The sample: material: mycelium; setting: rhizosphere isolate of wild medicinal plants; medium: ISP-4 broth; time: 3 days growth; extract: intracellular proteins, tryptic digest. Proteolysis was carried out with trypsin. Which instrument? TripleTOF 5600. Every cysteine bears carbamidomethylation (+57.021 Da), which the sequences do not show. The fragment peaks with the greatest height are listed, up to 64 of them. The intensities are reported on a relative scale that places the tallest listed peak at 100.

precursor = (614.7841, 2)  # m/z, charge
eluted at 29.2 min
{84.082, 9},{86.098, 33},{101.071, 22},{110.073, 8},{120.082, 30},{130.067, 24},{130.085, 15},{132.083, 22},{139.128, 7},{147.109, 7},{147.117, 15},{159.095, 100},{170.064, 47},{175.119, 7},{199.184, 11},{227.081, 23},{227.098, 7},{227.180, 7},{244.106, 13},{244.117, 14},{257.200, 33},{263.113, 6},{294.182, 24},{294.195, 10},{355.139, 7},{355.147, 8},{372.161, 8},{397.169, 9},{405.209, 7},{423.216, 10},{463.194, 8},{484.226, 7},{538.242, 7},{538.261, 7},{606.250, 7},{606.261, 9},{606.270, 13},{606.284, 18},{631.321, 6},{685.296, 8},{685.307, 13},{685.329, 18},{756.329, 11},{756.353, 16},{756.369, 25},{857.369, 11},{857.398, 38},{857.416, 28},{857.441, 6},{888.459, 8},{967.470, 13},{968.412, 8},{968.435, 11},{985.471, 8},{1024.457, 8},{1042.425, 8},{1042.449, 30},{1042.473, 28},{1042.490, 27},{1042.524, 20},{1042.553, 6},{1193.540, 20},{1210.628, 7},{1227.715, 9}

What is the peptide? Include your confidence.
WGQTAFDEFK (high)

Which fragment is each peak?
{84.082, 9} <?>,{86.098, 33} <?>,{101.071, 22} <immonium Q>,{110.073, 8} <?>,{120.082, 30} <immonium F>,{130.067, 24} <?>,{130.085, 15} <y1-17>,{132.083, 22} <?>,{139.128, 7} <?>,{147.109, 7} <?>,{147.117, 15} <?>,{159.095, 100} <?>,{170.064, 47} <?>,{175.119, 7} <?>,{199.184, 11} <?>,{227.081, 23} <?>,{227.098, 7} <?>,{227.180, 7} <?>,{244.106, 13} <b2>,{244.117, 14} <?>,{257.200, 33} <?>,{263.113, 6} <?>,{294.182, 24} <y2>,{294.195, 10} <?>,{355.139, 7} <b3-17>,{355.147, 8} <?>,{372.161, 8} <b3>,{397.169, 9} <?>,{405.209, 7} <y3-18>,{423.216, 10} <y3>,{463.194, 8} <?>,{484.226, 7} <y8-18(2+)>,{538.242, 7} <y4>,{538.261, 7} <?>,{606.250, 7} <?>,{606.261, 9} <?>,{606.270, 13} <precursor-17(2+)>,{606.284, 18} <?>,{631.321, 6} <?>,{685.296, 8} <?>,{685.307, 13} <?>,{685.329, 18} <y5>,{756.329, 11} <?>,{756.353, 16} <y6>,{756.369, 25} <?>,{857.369, 11} <?>,{857.398, 38} <y7>,{857.416, 28} <?>,{857.441, 6} <?>,{888.459, 8} <?>,{967.470, 13} <y8-18>,{968.412, 8} <?>,{968.435, 11} <y8-17>,{985.471, 8} <y8>,{1024.457, 8} <y9-18>,{1042.425, 8} <?>,{1042.449, 30} <?>,{1042.473, 28} <?>,{1042.490, 27} <y9>,{1042.524, 20} <?>,{1042.553, 6} <?>,{1193.540, 20} <?>,{1210.628, 7} <?>,{1227.715, 9} <?>

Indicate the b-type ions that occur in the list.
b2 and b3.

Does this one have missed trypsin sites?
No site was missed.